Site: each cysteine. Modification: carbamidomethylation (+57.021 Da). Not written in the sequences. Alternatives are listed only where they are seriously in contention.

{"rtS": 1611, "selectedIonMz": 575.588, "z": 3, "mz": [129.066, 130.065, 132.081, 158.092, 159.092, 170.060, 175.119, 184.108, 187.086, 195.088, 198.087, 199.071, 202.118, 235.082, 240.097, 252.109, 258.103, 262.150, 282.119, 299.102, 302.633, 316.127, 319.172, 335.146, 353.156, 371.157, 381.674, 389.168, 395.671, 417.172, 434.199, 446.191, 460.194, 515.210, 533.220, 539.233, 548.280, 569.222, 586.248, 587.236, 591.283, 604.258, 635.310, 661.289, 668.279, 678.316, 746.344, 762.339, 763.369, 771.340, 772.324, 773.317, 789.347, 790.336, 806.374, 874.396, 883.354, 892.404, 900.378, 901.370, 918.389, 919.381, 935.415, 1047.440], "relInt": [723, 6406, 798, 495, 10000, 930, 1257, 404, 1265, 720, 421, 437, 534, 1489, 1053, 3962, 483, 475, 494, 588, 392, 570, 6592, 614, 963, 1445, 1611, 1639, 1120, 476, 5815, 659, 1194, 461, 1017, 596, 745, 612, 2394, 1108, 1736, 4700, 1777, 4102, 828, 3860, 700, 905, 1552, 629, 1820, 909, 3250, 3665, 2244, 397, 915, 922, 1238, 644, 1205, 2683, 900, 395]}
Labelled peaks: y1+ +R at 175.12; y2+ +S at 262.15; y3+ +G at 319.17; y4+ +D at 434.20; y5+ +R[Deamidated] at 591.28; y6+ +S at 678.32; y7+ +Q at 806.37; y8+ +E at 935.42; b2+ +NH at 252.11; b3+ +H at 389.17; b3++ at 195.09; b4+ +G at 446.19; b5+ +S at 533.22; b6+ +A at 604.26; b6++ at 302.63; b7+ +W at 790.34; b7++ at 395.67; b8+ +E at 919.38; b8++ at 460.19; b9+ +Q at 1047.44; y1-NH3+ at 158.09; y4-NH3+ at 417.17; y6-NH3+ at 661.29; y7-NH3+ at 789.35; y8-NH3+ at 918.39; b2-NH3+ at 235.08; b3-H2O+ at 371.16; b5-H2O+ at 515.21; b6-H2O+ at 586.25; b6-NH3+ at 587.24; b7-H2O+ at 772.32; b7-NH3+ at 773.32; b8-H2O+ at 901.37; a7+ at 762.34; int(HGS) at 282.12; int(WE) at 316.13; int(HGSA) at 353.16; immonium W at 159.09
Best match: NHHGSAWEQSR[Deamidated]DGSR (0.90)
Modified residues: citrullination on R11 | Molecular formula: C69H101N27O26 | Explained intensity: 74% | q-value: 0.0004 | Protein match: Filaggrin (FLG, P20930) | Location: 320-334 | Precursor neutral mass: 1723.742 Da

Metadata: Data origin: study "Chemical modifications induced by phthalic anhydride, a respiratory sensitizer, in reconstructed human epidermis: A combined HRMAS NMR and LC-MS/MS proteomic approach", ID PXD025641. The sample under study is from Homo sapiens. Cleavage enzyme: trypsin. MS/MS acquired on Q Exactive HF.